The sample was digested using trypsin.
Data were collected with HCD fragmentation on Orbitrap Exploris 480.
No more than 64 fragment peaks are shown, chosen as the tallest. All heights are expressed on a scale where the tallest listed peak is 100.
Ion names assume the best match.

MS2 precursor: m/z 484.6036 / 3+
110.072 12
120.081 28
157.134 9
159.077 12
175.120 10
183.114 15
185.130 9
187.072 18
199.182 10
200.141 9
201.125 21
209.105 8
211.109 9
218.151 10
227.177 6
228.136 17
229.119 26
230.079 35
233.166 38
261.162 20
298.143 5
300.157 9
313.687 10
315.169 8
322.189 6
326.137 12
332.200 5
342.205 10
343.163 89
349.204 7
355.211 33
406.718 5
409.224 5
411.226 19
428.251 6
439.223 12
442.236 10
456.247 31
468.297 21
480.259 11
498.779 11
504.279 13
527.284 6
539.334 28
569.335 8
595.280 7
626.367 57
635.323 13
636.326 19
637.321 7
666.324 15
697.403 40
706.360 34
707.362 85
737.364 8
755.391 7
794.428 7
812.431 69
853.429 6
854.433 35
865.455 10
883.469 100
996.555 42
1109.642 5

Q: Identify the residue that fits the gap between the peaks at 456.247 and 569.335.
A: Delta = 113.088; match: leucine or isoleucine (L/I) (residue mass 113.084).

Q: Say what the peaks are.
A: 110.072 [H immonium], 157.134 [internal-LA-CO], 159.077 [internal-AS], 185.130 [internal-LA], 187.072 [internal-AD], 199.182 [internal-LL-CO], 200.141 [a2], 201.125 [y2-NH3], 209.105 [internal-HA], 211.109 [b2-NH3], 218.151 [y2], 227.177 [internal-LL], 228.136 [b2], 229.119 [internal-DL], 230.079 [internal-ND], 300.157 [internal-LAD], 313.687 [y6++], 315.169 [a3], 322.189 [internal-ALH], 326.137 [b3-NH3], 342.205 [internal-DLL], 343.163 [b3], 349.204 [y7++], 355.211 [y3], 406.718 [y8++], 409.224 [internal-SALH], 428.251 [a4], 439.223 [b4-NH3], 442.236 [y9++], 456.247 [b4], 468.297 [y4], 498.779 [y10++], 539.334 [y5], 569.335 [b5], 626.367 [y6], 697.403 [y7], 755.391 [b7], 794.428 [y8-H2O], 812.431 [y8], 865.455 [y9-H2O], 883.469 [y9], 996.555 [y10], 1109.642 [y11]

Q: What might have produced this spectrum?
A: {"INDLLADASALHAK": "99%"}
Looks chimeric with: IFAMTIDR (2+, m/z 483.76): 175.120 [y1], 261.162 [b2], 332.200 [b3], 504.279 [y4], 635.323 [y5], 706.360 [y6], 853.429 [y7]